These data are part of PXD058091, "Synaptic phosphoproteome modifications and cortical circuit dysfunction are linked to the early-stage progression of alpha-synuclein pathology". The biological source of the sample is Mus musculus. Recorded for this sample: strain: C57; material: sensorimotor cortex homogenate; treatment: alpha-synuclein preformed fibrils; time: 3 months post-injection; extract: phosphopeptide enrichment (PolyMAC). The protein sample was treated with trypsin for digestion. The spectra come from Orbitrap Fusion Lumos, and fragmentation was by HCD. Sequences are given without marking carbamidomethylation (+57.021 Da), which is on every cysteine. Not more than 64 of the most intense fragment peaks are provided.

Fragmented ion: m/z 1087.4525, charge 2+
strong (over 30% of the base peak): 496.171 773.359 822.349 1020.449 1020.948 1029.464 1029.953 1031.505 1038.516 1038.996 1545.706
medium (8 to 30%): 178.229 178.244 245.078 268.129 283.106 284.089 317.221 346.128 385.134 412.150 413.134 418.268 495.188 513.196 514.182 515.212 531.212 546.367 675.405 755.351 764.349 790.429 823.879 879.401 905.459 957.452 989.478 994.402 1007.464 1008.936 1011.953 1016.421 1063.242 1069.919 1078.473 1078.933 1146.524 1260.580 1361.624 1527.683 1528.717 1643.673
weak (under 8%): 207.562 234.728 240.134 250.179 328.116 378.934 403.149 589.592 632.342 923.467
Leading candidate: QGDETPS[Phospho]TNN[Deamidated]GSDDEKTGLK
Confidence in the match: toss-up
Competing matches: QGDETPS[Phospho]TN[Deamidated]NGSDDEKTGLK, toss-up
Protein: Rab GTPase-activating protein 1 (Rabgap1, A2AWA9); Measured neutral mass: 2172.890 Da
Peaks accounted for (first sequence): {"y3": 317.221, "y4": 418.268, "y5": 546.367, "y6": 675.405, "y7": 790.429, "y8": 905.459, "y15": 1643.673, "y15++": 822.349, "b5": 531.212, "y10-H2O": 1031.505, "y11-H2O": 1146.524, "y12-H2O": 1260.580, "y13-H2O": 1361.624, "y15-H3PO4": 1545.706, "y15-H3PO4++": 773.359, "y16-H3PO4++": 823.879, "b3-H2O": 283.106, "b3-NH3": 284.089, "b4-H2O": 412.150, "b4-NH3": 413.134, "b5-H2O": 513.196, "b5-NH3": 514.182, "p-NH3++": 1078.933, "internal DE": 245.078, "internal DET-H2O": 328.116, "internal DET": 346.128, "internal GDET": 403.149}